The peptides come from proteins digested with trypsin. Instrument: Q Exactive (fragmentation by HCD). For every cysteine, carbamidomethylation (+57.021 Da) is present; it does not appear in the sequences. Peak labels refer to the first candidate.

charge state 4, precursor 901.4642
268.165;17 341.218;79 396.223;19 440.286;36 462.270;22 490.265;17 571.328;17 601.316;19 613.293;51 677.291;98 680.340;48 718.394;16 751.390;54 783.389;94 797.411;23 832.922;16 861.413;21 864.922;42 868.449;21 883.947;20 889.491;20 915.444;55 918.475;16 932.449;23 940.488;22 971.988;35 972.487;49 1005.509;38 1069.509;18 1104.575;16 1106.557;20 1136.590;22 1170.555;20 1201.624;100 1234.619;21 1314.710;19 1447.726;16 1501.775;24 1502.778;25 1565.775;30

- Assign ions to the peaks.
  268.17 PAV internal, 341.22 b3, 396.22 PAVQ internal, 440.29 b4, 571.33 b5, 613.29 y5-CH4SO, 677.29 y5, 718.39 b6, 751.39 y14-CH4SO++, 783.39 y14++, 797.41 y7-CH4SO, 832.92 y15-CH4SO++, 861.41 y7, 864.92 y15++, 868.45 y8-CH4SO, 915.44 y16++, 918.48 b8, 932.45 y8, 971.99 y17++, 972.49 y17++ isotope, 1005.51 b9, 1069.51 y9, 1106.56 y10-CH4SO, 1170.56 y10, 1234.62 y23-NH3++, 1501.78 y14-CH4SO, 1502.78 y14-CH4SO isotope, 1565.78 y14

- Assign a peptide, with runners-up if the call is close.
  VQLVMFAESLGGVESLITYPAVQTHAAIPEEM(ox)R
Estimated probability: 99%
Not ruled out: nothing close

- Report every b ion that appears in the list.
  b3, b4, b5, b6, b8 and b9.

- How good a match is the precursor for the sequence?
  m/z calculated: 901.4613. Resulting error: +3.2 ppm.

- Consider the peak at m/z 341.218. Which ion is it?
  The ion b3 gives the peak at m/z 341.218; it corresponds to the first 3 residues (VQL), charge 1+.